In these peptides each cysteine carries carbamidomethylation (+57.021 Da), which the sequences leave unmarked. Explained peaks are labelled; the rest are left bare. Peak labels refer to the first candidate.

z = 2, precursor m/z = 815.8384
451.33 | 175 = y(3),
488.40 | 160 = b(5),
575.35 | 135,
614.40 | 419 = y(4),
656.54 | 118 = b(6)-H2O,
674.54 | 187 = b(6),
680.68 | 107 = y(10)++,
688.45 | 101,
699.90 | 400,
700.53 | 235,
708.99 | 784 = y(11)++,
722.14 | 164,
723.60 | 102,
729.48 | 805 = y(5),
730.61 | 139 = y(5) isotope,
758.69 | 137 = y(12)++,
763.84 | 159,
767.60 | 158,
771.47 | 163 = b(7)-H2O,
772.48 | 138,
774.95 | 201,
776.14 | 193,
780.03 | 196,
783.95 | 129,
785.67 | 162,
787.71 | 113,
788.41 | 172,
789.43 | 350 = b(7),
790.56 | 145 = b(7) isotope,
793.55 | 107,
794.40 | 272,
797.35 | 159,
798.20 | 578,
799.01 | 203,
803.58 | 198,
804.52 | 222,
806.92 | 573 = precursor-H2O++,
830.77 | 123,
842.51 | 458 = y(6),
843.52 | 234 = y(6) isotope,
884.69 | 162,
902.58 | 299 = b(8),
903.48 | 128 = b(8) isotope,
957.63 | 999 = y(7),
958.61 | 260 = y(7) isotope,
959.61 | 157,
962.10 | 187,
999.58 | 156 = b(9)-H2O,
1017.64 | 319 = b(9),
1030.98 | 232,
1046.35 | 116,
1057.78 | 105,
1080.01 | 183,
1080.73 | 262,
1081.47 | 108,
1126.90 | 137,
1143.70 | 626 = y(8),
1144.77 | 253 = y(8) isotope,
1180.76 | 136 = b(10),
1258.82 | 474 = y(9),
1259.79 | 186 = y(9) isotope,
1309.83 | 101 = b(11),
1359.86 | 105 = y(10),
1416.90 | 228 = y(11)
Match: DVGTDWDLDYEM[Oxidation]R
Certainty: 0.99
Chemical formula: C69H99N17O27S | Calculated mass: 1629.6617 Da | Error: +0.3 ppm | Measured neutral mass: 1629.662 Da | Residues whose order the peaks leave open: M12-R13

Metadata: Sample species: Selaginella moellendorffii. Experimental condition: run type: fraction series; material: green tissue; extract: native protein extract, size exclusion chromatography; fraction: SEC fraction 30. Cleavage enzyme: trypsin. Note that the instrument was Orbitrap Fusion Lumos. Low-resolution MS/MS; allow 0.5 m/z on fragment masses.